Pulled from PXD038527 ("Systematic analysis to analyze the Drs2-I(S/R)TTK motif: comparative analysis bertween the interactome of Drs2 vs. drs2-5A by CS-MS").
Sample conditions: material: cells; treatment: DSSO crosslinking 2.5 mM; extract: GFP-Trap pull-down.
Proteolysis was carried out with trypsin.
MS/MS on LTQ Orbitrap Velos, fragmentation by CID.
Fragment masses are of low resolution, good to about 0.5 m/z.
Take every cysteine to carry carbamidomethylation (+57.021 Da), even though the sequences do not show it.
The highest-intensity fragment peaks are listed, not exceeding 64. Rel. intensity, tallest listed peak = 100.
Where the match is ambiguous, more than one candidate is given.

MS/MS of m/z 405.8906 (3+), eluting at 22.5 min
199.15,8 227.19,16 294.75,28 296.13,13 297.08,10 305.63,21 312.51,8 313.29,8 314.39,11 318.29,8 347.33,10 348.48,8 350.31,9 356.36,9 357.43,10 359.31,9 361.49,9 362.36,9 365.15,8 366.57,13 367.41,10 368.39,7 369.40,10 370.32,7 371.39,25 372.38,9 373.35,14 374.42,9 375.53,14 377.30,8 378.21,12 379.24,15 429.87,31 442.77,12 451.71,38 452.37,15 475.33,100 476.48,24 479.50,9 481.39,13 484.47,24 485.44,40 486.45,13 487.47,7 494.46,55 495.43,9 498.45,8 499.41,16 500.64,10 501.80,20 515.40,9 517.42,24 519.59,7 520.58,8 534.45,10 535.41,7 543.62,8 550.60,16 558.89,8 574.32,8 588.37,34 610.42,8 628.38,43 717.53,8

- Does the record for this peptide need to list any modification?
  Negative.

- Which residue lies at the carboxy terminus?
  Lysine, symbol K.

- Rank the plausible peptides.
  KATPTELAQEK (90%)

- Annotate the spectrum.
  294.75 (y(5)^2), 359.31 (y(6)^2), 371.39 (b(7)^2), 475.33 (y(4)), 476.48 (y(4) 13C), 499.41 (b(5)), 588.37 (y(5)), 610.42 (b(6)-H2O), 628.38 (b(6)), 717.53 (y(6))